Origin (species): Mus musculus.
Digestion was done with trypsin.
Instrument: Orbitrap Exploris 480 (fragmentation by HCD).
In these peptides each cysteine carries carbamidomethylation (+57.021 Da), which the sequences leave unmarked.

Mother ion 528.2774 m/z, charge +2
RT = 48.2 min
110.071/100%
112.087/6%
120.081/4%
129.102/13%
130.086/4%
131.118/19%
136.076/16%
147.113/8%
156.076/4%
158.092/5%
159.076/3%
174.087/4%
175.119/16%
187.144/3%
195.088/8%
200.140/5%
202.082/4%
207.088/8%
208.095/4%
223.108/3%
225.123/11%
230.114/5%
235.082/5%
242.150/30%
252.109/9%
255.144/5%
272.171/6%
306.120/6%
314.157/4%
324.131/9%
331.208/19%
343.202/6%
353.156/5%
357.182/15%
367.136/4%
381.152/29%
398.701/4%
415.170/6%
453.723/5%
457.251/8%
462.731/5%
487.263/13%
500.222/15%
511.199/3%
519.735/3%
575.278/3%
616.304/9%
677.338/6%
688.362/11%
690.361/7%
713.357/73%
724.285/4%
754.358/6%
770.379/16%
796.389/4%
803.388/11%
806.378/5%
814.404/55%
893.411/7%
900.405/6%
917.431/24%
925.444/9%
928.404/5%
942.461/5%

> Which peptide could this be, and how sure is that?
IQTPENTPR [confident, 99%]

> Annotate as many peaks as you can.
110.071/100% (unassigned)
112.087/6% (Imm-R-NH3)
120.081/4% (unassigned)
129.102/13% (unassigned)
130.086/4% (unassigned)
131.118/19% (unassigned)
136.076/16% (unassigned)
147.113/8% (unassigned)
156.076/4% (unassigned)
158.092/5% (y1-NH3)
159.076/3% (unassigned)
174.087/4% (unassigned)
175.119/16% (y1)
187.144/3% (unassigned)
195.088/8% (unassigned)
200.140/5% (unassigned)
202.082/4% (unassigned)
207.088/8% (unassigned)
208.095/4% (unassigned)
223.108/3% (unassigned)
225.123/11% (b2-NH3)
230.114/5% (unassigned)
235.082/5% (unassigned)
242.150/30% (b2)
252.109/9% (unassigned)
255.144/5% (y2-NH3)
272.171/6% (y2)
306.120/6% (unassigned)
314.157/4% (unassigned)
324.131/9% (unassigned)
331.208/19% (unassigned)
343.202/6% (unassigned)
353.156/5% (unassigned)
357.182/15% (y6++)
367.136/4% (unassigned)
381.152/29% (unassigned)
398.701/4% (y7-H2O++)
415.170/6% (unassigned)
453.723/5% (unassigned)
457.251/8% (unassigned)
462.731/5% (y8-H2O++)
487.263/13% (y4)
500.222/15% (unassigned)
511.199/3% (unassigned)
519.735/3% (unassigned)
575.278/3% (unassigned)
616.304/9% (y5)
677.338/6% (unassigned)
688.362/11% (unassigned)
690.361/7% (unassigned)
713.357/73% (y6)
724.285/4% (unassigned)
754.358/6% (unassigned)
770.379/16% (unassigned)
796.389/4% (y7-H2O)
803.388/11% (unassigned)
806.378/5% (unassigned)
814.404/55% (y7)
893.411/7% (unassigned)
900.405/6% (unassigned)
917.431/24% (unassigned)
925.444/9% (y8-NH3)
928.404/5% (unassigned)
942.461/5% (y8)
Probably mixed in: HNDLEDVGR, 2+, precursor 527.75. Ions: 252.11 b2 | 331.21 y3 | 367.14 b3 | 575.28 y5 | 688.36 y6 | 724.29 b6 | 803.39 y7 | 917.43 y8